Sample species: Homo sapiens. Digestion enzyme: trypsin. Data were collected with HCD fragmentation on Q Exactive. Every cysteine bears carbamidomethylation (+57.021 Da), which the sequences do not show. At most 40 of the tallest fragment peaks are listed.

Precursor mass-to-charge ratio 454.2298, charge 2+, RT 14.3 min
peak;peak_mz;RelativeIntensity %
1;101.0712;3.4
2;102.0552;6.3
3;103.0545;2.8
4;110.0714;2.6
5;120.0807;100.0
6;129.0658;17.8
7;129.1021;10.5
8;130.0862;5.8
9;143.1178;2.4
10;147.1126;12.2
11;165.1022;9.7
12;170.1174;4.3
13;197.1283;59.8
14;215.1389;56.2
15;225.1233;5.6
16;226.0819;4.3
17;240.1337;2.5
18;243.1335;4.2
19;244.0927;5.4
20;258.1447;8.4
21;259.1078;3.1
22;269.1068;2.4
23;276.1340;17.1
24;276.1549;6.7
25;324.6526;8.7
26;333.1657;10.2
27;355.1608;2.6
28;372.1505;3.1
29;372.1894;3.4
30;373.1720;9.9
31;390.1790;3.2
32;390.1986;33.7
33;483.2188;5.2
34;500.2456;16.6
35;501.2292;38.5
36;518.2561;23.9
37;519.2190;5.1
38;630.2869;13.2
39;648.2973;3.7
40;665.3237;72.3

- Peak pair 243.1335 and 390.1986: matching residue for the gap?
  The step is 147.0651; phenylalanine (F) has residue mass 147.0684 and matches it.

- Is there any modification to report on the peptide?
  No reportable modification.

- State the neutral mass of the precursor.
  It comes to 906.445 Da, via (m/z − 1.00728) × 2.

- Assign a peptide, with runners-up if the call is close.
  EIFQNEK
Estimated probability: 99%
Other possibilities: none in contention

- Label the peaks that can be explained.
  120.08 = Imm-F; 665.32 = y5; 215.14 = a2; 501.23 = b4-NH3; 390.20 = b3; 518.26 = b4; 276.13 = int(FQ); 500.25 = b4-H2O; 147.11 = y1; 129.10 = y1-H2O; 333.17 = y5^2+; 373.17 = y3-NH3; 324.65 = y5-NH3^2+; 258.14 = y2-H2O; 276.15 = y2; 102.06 = a1; 130.09 = y1-NH3; 225.12 = b2-H2O; 244.09 = int(NE); 519.22 = int(FQNE); 226.08 = int(NE-H2O); 243.13 = b2; 648.30 = y5-NH3; 372.19 = b3-H2O; 101.07 = Imm-Q; 390.18 = int(FQN); 372.15 = int(QNE)

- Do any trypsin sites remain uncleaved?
  It has none.

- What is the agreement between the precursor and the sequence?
  +0.4 ppm, based on a calculated m/z of 454.2296.

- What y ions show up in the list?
  y1, y2 and y5.

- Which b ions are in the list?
  b2, b3 and b4.